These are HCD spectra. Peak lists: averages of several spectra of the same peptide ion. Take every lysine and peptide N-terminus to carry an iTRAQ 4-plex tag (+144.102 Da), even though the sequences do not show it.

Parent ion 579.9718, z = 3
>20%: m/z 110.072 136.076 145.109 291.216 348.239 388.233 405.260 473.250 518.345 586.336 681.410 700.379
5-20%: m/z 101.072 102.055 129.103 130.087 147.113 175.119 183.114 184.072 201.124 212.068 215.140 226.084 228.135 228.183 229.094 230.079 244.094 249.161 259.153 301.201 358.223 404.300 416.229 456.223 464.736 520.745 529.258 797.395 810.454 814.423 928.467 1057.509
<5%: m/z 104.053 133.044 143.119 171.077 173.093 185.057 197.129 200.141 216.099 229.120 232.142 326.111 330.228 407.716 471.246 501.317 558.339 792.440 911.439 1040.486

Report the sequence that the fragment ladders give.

Charge 3+ and m/z 579.9718 put the neutral mass of the precursor at 1736.894 Da.

The y ladder begins at 19.018 (water plus a proton) and is read from the C-terminus:
y1 291.216: +272.198 = K(+144.10)
y2 405.260: +114.044 = N
y3 518.345: +113.085 = L/I
y4 681.410: +163.065 = Y
y5 810.454: +129.044 = E
Taking the last y ion from MH+ leaves 927.45 = a gap of unknown composition

b series, N-terminal end first, starting from the mass of a proton (1.007):
b1 259.153: +258.146 = N with the terminal +144.10
b2 358.223: +99.070 = V
b3 473.250: +115.027 = D
b4 586.336: +113.086 = L/I
b5 700.379: +114.043 = N
b6 814.423: +114.044 = N
b7 928.467: +114.044 = N
b8 1057.509: +129.042 = E

The spectrum is assigned to NVDINNNEYLNK, calculated mass 1736.894 Da. The steps do not tell L from I, so the letters chosen there are not shown by the ladders.

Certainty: confident
Assigned peaks: 291.216 y1 +K, 405.260 y2 +N, 518.345 y3 +L, 681.410 y4 +Y, 810.454 y5 +E, 259.153 b1 +N, 358.223 b2 +V, 473.250 b3 +D, 586.336 b4 +I, 700.379 b5 +N, 814.423 b6 +N, 928.467 b7 +N, 1057.509 b8 +E, 388.233 y2-NH3, 501.317 y3-NH3, 792.440 y5-H2O, 456.223 b3-NH3, 797.395 b6-NH3, 911.439 b7-NH3, 1040.486 b8-NH3, 330.228 a2, 558.339 a4, 200.141 internal IN-CO, 201.124 internal DI-CO, 216.099 internal NE-CO, 226.084 internal NE-H2O, 228.135 internal IN, 229.094 internal NN, 229.120 internal DI, 244.094 internal NE, 102.055 imm. E, 136.076 imm. Y, 145.109 tag ion